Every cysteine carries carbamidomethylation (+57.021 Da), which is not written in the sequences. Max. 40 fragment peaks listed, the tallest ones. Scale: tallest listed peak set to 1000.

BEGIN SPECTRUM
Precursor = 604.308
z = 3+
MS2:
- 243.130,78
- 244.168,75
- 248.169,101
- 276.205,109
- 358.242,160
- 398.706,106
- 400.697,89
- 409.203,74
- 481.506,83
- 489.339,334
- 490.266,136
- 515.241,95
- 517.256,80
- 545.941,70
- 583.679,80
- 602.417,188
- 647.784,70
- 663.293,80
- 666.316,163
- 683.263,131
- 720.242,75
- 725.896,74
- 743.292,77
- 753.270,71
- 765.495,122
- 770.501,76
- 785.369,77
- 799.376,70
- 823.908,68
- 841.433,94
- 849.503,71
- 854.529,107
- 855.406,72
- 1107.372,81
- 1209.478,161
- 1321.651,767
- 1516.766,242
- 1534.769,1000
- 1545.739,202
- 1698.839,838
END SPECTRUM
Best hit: LYNVHGDCSYILTKK
Reliability: 90%
Elemental formula: C81H127N21O24S
Backbone bonds with an ion: 6 of 14
Protein match: Mucin-2 (Muc5b, E9Q5I3)
Protein positions: 444-458
Organism: Mus musculus
Measured neutral mass: 1809.902 Da
Order not shown by the fragments: L1-Y2, N3-V4, H5-D7, C8-S9, L12-K15
Assigned peaks:
- 1534.769: y13
- 1321.651: y11
- 489.339: y4
- 1516.766: y13-H2O
- 602.417: y5
- 1209.478: b10
- 358.242: y3-H2O
- 490.266: b4
- 765.495: y6
- 799.376: b7
- 823.908: b14-H2O^2

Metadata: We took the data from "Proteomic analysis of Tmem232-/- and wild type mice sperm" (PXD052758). The specimen is from Mus musculus. Conditions of this sample: material: sperm from caudal epididymis; time: 8 weeks old; multiplexed genotypes: Tmem232 knockout and wild type. Proteolytic enzyme: trypsin. The instrument in this experiment was timsTOF Pro. Charge deconvolution was applied to those fragments whose charge was readable.